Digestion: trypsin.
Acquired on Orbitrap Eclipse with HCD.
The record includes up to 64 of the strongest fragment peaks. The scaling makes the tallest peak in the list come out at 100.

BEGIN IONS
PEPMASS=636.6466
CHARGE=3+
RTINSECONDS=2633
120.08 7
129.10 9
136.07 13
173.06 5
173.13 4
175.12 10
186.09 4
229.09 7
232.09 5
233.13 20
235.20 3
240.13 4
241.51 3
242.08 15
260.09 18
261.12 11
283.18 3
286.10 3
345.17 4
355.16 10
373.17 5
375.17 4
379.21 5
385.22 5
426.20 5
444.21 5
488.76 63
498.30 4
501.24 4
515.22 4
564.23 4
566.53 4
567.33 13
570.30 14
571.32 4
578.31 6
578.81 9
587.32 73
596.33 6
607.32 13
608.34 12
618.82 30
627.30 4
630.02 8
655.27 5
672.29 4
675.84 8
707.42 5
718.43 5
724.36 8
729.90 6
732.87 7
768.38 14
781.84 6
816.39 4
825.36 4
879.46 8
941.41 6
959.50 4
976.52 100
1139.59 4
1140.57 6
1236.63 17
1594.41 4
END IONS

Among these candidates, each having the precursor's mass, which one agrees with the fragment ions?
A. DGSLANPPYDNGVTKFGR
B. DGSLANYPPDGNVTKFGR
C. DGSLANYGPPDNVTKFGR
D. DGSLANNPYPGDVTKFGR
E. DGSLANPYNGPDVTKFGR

(D)

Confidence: high, 99%
Fragment matches: F immonium at 120.08 | Y immonium at 136.07 | b2 at 173.06 | y1 at 175.12 | int(AN) at 186.09 | int(NN) at 229.09 | a3 at 232.09 | int(PY-CO) at 233.13 | b3-H2O at 242.08 | b3 at 260.09 | int(PY) at 261.12 | a4 at 345.17 | b4-H2O at 355.16 | b4 at 373.17 | int(NPY) at 375.17 | y3 at 379.21 | b5-H2O at 426.20 | b5 at 444.21 | y9^2 at 488.76 | y10^2 at 570.30 | y5 at 608.34 | y11^2 at 618.82 | b7-NH3 at 655.27 | b7 at 672.29 | y12^2 at 675.84 | y6 at 707.42 | y13-NH3^2 at 724.36 | y13^2 at 732.87 | y14^2 at 768.38 | y8 at 879.46 | y9-NH3 at 959.50 | y9 at 976.52 | y10 at 1139.59 | y11 at 1236.63